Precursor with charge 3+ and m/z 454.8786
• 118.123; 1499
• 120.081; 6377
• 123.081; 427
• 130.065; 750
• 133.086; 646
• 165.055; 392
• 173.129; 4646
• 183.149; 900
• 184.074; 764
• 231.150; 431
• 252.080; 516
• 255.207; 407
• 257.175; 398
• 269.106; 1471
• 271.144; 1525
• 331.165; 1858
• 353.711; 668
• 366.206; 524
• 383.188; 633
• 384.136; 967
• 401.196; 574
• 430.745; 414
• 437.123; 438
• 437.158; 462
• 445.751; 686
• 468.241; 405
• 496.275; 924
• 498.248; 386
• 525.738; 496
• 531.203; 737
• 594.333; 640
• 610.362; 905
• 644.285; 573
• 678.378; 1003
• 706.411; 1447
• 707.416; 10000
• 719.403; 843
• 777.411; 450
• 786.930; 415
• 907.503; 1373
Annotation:
120.081 imm. F
269.106 b2
384.136 b3
525.738 b8^2
531.203 b4
644.285 b5
First choice: MHDFLKYDFF 98%
Molecular formula: C67H87N13O16S; Precursor mass error: +1.9 ppm; Cleavages seen: 5 of 9; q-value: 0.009; Order not shown by the fragments: M1-H2, K6-D8

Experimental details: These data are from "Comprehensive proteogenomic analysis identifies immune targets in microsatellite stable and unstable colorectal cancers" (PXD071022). The sample analysed here came from Homo sapiens. HLA class I immunopeptidomics of primary colorectal tumours was combined with matched RNA-seq. The aim was to find tumour-associated and aberrantly expressed tumour-specific antigens, and to test whether microsatellite-stable tumours are antigen poor compared with microsatellite-unstable ones. Each tumour gave one immunoprecipitation, injected twice. There was no protease digestion in this experiment. The measurements were made on Orbitrap Ascend.